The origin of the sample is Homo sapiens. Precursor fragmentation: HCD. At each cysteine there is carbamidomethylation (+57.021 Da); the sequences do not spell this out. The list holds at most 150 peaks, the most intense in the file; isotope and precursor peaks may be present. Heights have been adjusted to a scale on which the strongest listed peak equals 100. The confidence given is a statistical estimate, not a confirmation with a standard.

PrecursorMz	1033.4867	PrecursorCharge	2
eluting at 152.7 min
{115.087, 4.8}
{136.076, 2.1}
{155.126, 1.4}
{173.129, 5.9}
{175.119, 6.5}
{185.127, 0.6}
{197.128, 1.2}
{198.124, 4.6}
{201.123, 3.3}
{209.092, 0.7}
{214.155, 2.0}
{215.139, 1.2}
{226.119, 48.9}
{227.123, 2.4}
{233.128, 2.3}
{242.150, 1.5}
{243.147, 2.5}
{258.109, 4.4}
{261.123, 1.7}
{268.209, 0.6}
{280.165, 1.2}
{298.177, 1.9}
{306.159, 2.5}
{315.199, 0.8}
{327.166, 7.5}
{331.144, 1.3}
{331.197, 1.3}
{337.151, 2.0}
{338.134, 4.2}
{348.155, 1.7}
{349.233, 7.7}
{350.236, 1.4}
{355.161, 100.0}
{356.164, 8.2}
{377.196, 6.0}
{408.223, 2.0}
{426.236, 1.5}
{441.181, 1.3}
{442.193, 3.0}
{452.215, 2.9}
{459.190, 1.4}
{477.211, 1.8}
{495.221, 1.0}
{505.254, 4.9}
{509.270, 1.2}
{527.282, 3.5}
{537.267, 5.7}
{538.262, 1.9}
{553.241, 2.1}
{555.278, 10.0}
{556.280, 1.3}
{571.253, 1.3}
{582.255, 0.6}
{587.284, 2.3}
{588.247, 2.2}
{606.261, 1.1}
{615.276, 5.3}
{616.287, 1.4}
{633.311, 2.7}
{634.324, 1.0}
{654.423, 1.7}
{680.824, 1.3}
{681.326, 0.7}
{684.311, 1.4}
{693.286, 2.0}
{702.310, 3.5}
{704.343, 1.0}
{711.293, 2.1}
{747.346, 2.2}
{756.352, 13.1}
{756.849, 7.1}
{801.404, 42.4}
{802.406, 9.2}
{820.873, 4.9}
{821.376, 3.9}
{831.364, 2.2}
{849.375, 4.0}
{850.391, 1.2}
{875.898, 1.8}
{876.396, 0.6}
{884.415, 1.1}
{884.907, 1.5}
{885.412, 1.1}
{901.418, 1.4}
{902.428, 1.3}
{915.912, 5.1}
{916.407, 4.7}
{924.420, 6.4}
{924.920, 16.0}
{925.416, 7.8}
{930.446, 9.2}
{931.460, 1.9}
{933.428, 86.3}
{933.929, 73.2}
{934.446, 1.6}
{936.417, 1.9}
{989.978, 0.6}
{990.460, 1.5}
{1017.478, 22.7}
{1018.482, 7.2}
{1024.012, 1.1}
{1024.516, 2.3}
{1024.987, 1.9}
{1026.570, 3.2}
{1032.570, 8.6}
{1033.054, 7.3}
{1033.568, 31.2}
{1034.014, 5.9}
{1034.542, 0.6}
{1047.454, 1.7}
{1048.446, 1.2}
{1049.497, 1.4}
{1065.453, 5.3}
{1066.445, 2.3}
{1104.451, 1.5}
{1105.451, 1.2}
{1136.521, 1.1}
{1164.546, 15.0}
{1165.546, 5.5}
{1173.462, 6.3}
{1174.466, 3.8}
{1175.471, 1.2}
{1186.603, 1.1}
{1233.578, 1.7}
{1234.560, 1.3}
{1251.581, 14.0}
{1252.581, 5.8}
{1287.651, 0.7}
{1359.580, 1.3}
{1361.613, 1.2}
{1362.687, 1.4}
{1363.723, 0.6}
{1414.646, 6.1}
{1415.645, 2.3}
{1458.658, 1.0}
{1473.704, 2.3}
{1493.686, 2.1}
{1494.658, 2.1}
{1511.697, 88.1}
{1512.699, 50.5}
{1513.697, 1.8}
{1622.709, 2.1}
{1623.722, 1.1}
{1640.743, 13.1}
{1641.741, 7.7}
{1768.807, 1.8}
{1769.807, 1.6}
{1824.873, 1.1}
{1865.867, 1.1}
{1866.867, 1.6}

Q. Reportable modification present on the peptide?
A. Nope.

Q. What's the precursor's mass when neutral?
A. (m/z − 1.00728) × 2 = 2064.959 Da.

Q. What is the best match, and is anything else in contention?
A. SLPQEPYSFSEPAQQAMR
Reliability: 0.99
Other contenders: n/a

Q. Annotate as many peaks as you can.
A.
* 355.161 = internal-PQE
* 1511.697 = y13
* 933.428 = y16++
* 933.929 = y16++ iso1
* 1512.699 = y13 iso1
* 226.119 = internal-PQ
* 801.404 = y7
* 1017.478 = y9
* 924.920 = y16-NH3++
* 1164.546 = y10
* 1251.581 = y11
* 1640.743 = y14
* 756.352 = y13++
* 555.278 = b5
* 930.446 = y8
* 802.406 = y7 iso1
* 356.164 = internal-PQE iso1
* 925.416 = y16-NH3++ iso1
* 1641.741 = y14 iso1
* 1018.482 = y9 iso1
* 756.849 = y13++ iso1
* 175.119 = y1
* 924.420 = y16-H2O++
* 1414.646 = y12
* 377.196 = y3
* 173.129 = a2
* 1252.581 = y11 iso1
* 537.267 = b5-H2O
* 1165.546 = y10 iso1
* 615.276 = internal-PQEPY
* 505.254 = y4
* 820.873 = y14++
* 198.124 = internal-PQ-CO
* 258.109 = internal-QE
* 821.376 = y14++ iso1
* 702.310 = internal-PQEPYS
* 527.282 = a5
* 201.123 = b2
* 452.215 = internal-PQEP
* 633.311 = y5
* 306.159 = y2
* 227.123 = internal-PQ iso1
* 1415.645 = y12 iso1
* 233.128 = internal-PY-CO
* 747.346 = y13-H2O++
* 136.076 = imm. Y
* 1494.658 = y13-NH3
* 1493.686 = y13-H2O
* 337.151 = internal-PQE-H2O
* 408.223 = b4-H2O
* 298.177 = b3
* 1513.697 = y13 iso2
* 1768.807 = y15
* 875.898 = y15-H2O++
* 261.123 = internal-PY
* 348.155 = internal-PYS
* 1233.578 = y11-H2O
* 1769.807 = y15 iso1
* 426.236 = b4
* 884.907 = y15++
* 616.287 = y5-NH3
* 1049.497 = b9
* 1234.560 = y11-NH3
* 556.280 = b5 iso1
* 331.144 = internal-QAM
* 280.165 = b3-H2O
* 884.415 = b8-H2O
* 885.412 = y15++ iso1
* 1136.521 = b10
* 634.324 = b6-H2O
* 495.221 = internal-PYSF
* 989.978 = y17++
* 876.396 = y15-H2O++ iso1
* 582.255 = internal-PYSFS

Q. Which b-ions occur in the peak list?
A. b2, b3, b4, b5, b9 and b10.

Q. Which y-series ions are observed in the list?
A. y1, y2, y3, y4, y5, y7, y8, y9, y10, y11, y12, y13, y14, y15, y16 and y17.